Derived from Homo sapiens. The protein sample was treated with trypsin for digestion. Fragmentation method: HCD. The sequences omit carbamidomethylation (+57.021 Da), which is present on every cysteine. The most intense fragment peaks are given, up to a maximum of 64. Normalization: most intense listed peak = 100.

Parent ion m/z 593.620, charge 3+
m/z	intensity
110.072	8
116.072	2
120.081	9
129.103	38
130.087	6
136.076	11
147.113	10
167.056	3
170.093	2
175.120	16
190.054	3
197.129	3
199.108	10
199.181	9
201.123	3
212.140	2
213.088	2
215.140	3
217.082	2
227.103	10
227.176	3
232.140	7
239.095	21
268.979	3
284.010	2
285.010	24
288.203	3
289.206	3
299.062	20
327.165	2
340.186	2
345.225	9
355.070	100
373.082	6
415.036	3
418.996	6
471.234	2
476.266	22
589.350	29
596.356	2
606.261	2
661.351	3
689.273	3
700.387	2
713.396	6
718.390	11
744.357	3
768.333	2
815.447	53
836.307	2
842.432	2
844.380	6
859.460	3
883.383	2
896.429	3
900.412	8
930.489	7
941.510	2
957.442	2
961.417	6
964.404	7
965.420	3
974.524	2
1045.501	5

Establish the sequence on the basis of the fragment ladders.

The precursor has m/z 593.620 and charge 3+, which gives a neutral mass of 1777.838 Da.

The y-ion series, read from the C-terminus, with a start of 19.018 (water plus a proton):
y1 175.120: +156.102 = R
y2 232.140: +57.020 = G
y3 345.225: +113.085 = L/I
y4 476.266: +131.041 = M
y5 589.350: +113.084 = L/I
y6 718.390: +129.040 = E
y7 815.447: +97.057 = P
y9 1045.501: +230.054 = maybe D + D
Between the last y ion and the whole peptide (MH+): 733.34 = a gap (residues unknown)

b ions, from the N-terminus, starting at a proton (1.007):
b(n) 606.261: +605.254 = a gap (residues unknown)
b(n) 964.404: +358.143 = a gap (residues unknown)

Between the cleavages of b 606.261 and y 1045.501, by the precursor mass: 128.09 = K

Putting the steps together: [605.254]K[230.054]PELMLGR. This is not a full sequence. Read L as L or I.

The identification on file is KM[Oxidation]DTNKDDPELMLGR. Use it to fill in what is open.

605.254: KM[Oxidation]DTN, 605.248 by calculation
230.054: DD, 230.054 by calculation
The peptide's calculated mass is 1777.834 Da.

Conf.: 99%
Assignments: 175.120 [y1]; 232.140 [y2]; 345.225 [y3]; 476.266 [y4]; 589.350 [y5]; 718.390 [y6]; 815.447 [y7]; 1045.501 [y9]; 606.261 [b5]; 964.404 [b8]; 700.387 [y6-H2O]; 212.140 [b2-CH4SO]; 327.165 [b3-CH4SO]; 900.412 [b8-CH4SO]; 340.186 [int(PEL)]